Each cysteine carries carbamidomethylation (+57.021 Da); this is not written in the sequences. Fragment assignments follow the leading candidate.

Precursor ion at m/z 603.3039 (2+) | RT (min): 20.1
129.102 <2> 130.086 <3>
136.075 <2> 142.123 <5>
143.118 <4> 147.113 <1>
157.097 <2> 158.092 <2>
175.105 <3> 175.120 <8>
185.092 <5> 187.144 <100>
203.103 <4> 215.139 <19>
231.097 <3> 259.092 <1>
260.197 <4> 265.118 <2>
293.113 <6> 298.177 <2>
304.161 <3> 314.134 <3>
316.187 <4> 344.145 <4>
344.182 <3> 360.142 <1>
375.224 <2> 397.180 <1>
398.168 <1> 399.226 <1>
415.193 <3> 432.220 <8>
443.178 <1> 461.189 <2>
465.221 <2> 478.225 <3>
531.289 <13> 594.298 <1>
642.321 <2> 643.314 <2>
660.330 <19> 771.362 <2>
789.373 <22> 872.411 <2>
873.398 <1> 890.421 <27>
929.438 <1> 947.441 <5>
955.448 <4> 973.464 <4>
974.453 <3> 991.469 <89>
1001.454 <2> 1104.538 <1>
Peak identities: 187.144 = a2; 991.469 = y8; 890.421 = y7; 789.373 = y6; 215.139 = b2; 660.330 = y5; 531.289 = y4; 432.220 = y3; 175.120 = y1; 185.092 = TT-H2O internal; 973.464 = y8-H2O; 316.187 = b3; 203.103 = TT internal; 415.193 = y3-NH3; 231.097 = TE internal; 304.161 = y2; 298.177 = b3-H2O; 771.362 = y6-H2O; 461.189 = TTEE internal; 158.092 = y1-NH3; 642.321 = y5-H2O; 872.411 = y7-H2O; 399.226 = b4-H2O; 873.398 = y7-NH3; 259.092 = EE internal; 360.142 = TEE internal; 594.298 = precursor-H2O 2+
Putative IDs:
* TITTEEVQER	very strong, 99%
Modifications: none
Molecular formula: C49H84N14O21
Mass error: -0.2 ppm
Matched intensity: 83%
Backbone bonds with an ion: 8 of 9

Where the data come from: Protein cleavage by trypsin. Acquired on Q Exactive HF with HCD.